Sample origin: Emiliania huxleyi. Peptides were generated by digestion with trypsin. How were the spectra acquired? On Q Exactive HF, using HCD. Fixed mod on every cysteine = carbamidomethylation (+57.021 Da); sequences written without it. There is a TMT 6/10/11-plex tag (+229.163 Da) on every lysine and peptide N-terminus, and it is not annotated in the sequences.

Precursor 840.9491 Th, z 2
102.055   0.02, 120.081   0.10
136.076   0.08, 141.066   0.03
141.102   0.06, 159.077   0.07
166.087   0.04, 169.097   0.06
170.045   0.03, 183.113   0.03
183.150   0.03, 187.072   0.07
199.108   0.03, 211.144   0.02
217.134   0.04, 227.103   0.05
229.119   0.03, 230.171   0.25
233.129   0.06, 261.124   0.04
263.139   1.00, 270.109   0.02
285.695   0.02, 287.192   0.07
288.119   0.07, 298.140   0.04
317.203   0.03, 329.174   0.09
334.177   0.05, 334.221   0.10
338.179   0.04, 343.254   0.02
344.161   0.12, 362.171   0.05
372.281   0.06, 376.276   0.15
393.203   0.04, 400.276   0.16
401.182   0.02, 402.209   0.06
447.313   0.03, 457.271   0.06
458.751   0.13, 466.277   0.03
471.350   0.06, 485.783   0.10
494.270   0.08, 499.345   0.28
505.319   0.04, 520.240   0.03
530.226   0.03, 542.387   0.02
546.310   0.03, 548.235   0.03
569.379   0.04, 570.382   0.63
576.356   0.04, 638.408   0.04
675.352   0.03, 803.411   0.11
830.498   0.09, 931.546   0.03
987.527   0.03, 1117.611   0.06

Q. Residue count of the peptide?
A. Peptide length = 14 residues.

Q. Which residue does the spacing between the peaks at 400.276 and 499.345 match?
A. A residue mass of 99.068, that of valine (V), matches the observed gap of 99.069.

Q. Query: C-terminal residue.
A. F = phenylalanine.

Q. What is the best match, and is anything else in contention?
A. GLVAPYTGEVMAPF (99%)

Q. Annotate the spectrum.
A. 102.055 (imm E); 120.081 (imm F); 136.076 (imm Y); 141.066 (internal TG-H2O); 141.102 (internal AP-CO); 159.077 (internal TG); 166.087 (y1); 169.097 (internal AP); 187.072 (internal GE); 229.119 (internal EV); 230.171 (whole tag); 233.129 (internal PY-CO); 261.124 (internal PY); 263.139 (y2); 270.109 (internal TGE-H2O); 287.192 (b1); 288.119 (internal TGE); 334.177 (y3); 344.161 (internal PYT-H2O); 362.171 (internal PYT); 372.281 (a2); 400.276 (b2); 471.350 (a3); 499.345 (b3); 542.387 (a4); 548.235 (internal PYTGE); 570.382 (b4); 830.498 (b6); 931.546 (b7); 1117.611 (b9)

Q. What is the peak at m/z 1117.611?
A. m/z 1117.611, ion b9, the first 9 residues (GLVAPYTGE), charge 1+.

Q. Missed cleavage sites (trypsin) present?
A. No.